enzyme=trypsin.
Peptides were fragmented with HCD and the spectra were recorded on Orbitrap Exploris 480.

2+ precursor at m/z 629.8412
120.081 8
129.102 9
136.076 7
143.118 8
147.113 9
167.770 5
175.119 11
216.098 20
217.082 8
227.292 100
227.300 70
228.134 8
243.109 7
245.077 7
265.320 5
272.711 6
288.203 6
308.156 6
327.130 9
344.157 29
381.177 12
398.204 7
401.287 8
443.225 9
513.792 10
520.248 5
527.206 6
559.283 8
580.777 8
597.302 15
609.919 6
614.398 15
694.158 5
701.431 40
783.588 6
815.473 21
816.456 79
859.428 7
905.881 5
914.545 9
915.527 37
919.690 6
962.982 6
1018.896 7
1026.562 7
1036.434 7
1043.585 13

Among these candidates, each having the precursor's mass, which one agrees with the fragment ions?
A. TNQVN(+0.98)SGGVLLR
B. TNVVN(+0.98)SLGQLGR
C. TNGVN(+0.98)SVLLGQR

Pick A, TNQVN(+0.98)SGGVLLR.

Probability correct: 99%
Assigned peaks: 175.12 y(1), 216.10 b(2), 228.13 internal-QV, 243.11 internal-NQ, 288.20 y(2), 327.13 b(3)-NH3, 344.16 b(3), 401.29 y(3), 443.23 b(4), 614.40 y(6), 701.43 y(7), 816.46 y(8), 915.53 y(9), 1026.56 y(10)-NH3, 1043.59 y(10)